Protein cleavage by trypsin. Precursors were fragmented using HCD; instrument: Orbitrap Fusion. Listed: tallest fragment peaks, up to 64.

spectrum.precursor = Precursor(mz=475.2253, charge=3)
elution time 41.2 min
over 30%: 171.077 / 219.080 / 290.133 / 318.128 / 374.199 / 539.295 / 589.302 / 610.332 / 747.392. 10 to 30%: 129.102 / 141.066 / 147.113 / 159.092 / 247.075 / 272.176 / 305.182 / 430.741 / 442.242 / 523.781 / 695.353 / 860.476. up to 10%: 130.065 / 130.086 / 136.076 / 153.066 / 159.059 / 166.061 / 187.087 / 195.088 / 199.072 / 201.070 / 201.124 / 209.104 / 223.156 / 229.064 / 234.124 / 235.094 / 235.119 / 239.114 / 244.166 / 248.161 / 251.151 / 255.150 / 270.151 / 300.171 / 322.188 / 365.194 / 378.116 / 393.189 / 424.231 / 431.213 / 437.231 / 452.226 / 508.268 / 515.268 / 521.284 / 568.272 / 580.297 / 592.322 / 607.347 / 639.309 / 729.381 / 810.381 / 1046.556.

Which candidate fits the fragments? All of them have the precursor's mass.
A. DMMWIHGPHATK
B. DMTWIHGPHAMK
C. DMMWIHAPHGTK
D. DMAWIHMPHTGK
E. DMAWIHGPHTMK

Choice C, DMMWIHAPHGTK.

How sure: confident
Identified fragments:
129.102: y1-H2O+
130.086: y1-NH3+
147.113: y1+
159.092: imm. W
195.088: int HG
209.104: int HA
219.080: a2+
223.156: int IH-CO
229.064: b2-H2O+
235.119: int PH
247.075: b2+
248.161: y2+
251.151: int IH
270.151: y5++
272.176: int WI-CO
290.133: int MW-CO
300.171: int WI
305.182: y3+
318.128: int MW
322.188: int IHA
365.194: y7-H2O++
374.199: y7++
378.116: b3+
393.189: int PHGT
424.231: y4-H2O+
430.741: y8++
431.213: int MWI
437.231: int WIH
442.242: y4+
508.268: int WIHA
515.268: y9-NH3++
521.284: y5-H2O+
523.781: y9++
539.295: y5+
568.272: int MWIH
580.297: y10-H2O++
589.302: y10++
592.322: y6-H2O+
610.332: y6+
729.381: y7-H2O+
747.392: y7+
860.476: y8+
1046.556: y9+